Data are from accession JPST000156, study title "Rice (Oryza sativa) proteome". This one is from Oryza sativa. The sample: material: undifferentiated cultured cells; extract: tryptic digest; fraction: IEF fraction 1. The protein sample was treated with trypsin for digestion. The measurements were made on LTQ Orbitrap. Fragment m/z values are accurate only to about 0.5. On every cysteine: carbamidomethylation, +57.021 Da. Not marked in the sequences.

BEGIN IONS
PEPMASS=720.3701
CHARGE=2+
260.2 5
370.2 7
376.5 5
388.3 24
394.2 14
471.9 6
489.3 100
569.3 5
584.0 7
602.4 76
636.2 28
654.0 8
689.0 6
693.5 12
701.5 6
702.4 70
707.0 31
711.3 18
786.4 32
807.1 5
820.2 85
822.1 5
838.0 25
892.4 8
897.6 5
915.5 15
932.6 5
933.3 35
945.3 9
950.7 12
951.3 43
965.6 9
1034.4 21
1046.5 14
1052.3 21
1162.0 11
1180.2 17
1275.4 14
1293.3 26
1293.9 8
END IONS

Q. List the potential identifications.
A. EYTMEAILTQLK
Probability correct: 0.99
Other contenders: none

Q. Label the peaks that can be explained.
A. 260.2 y2, 370.2 y3-18, 388.3 y3, 394.2 b3, 489.3 y4, 602.4 y5, 636.2 b5-18, 654.0 b5, 711.3 parent-18^2, 786.4 y7, 820.2 b7-18, 838.0 b7, 897.6 y8-18, 915.5 y8, 933.3 b8-18, 951.3 b8, 1034.4 b9-18, 1046.5 y9, 1052.3 b9, 1180.2 b10, 1275.4 b11-18

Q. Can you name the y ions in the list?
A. y2, y3, y4, y5, y7, y8 and y9.